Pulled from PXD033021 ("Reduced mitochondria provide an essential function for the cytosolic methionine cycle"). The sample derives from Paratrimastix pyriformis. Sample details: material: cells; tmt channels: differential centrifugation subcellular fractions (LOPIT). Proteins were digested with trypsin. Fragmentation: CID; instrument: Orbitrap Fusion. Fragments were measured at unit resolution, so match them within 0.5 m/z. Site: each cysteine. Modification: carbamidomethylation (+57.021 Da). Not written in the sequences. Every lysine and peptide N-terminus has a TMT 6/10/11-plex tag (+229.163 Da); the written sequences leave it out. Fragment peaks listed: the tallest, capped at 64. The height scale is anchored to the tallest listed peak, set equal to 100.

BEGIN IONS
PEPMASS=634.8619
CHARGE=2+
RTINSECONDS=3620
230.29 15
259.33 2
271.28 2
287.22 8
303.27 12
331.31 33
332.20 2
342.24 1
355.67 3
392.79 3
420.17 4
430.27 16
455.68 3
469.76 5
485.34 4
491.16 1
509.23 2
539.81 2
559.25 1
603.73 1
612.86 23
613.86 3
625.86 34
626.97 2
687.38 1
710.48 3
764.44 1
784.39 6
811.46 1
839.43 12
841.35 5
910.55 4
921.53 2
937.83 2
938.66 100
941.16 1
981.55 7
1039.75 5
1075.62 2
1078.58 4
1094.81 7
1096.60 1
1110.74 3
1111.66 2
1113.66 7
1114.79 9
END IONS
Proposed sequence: TPGPGAQ(deam)AALR
How sure: confident
PTMs: deamidation on Q7 | Chemical formula: C52[13C]4H94N15[15N]O17 | Monoisotopic mass: 1267.7087 Da | Precursor mass error: +0.4 ppm | Intensity explained: 68% | Backbone bonds with an ion: 8 of 10 | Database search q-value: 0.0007 | Protein: Small subunit ribosomal protein S14e (PAPYR_1246, A0ABQ9YMN4) | Residues: 116-126 | Species: Paratrimastix pyriformis | Neutral mass: 1267.709 Da | Residues the ladder does not order: P4-A6
Ions assigned: 303.27: a1 | 331.31: b1 | 392.79: y8^2 | 430.27: y4 | 469.76: y10^2 | 485.34: b3 | 625.86: p-H2O^2 | 710.48: b6 | 784.39: y8 | 839.43: b7 | 841.35: y9 | 910.55: b8 | 938.66: y10 | 981.55: b9 | 1094.81: b10